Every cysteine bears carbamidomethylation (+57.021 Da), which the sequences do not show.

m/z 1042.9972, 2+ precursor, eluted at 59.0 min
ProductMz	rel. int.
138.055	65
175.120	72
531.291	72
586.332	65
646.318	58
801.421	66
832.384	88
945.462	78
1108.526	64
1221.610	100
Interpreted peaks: 1221.610 y10 | 832.384 y7 | 945.462 y8 | 531.291 y4 | 175.120 y1 | 1108.526 y9 | 646.318 y5
Possible identities:
- AEGSEYQVLYIADDNEIR (0.90)
Modified residues: none
Elemental formula: C90H137N23O34
Calculated monoisotopic mass: 2083.9698 Da
Error: +4.8 ppm
Bond coverage: 7 of 17
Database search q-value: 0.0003
From protein: Prolow-density lipoprotein receptor-related protein 1 (LRP1, F6PMY4)
Position in protein: 3879-3896
Protein's organism: Equus caballus
Neutral mass: 2083.980 Da
Order taken from the database: A1-V8, A12-D13, N15-I17

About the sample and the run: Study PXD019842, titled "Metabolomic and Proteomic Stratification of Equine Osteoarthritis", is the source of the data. The biological source of the sample is Equus caballus. The sample: material: synovial fluid; extract: ProteoMiner depleted. Digest: trypsin. Instrument = Q Exactive.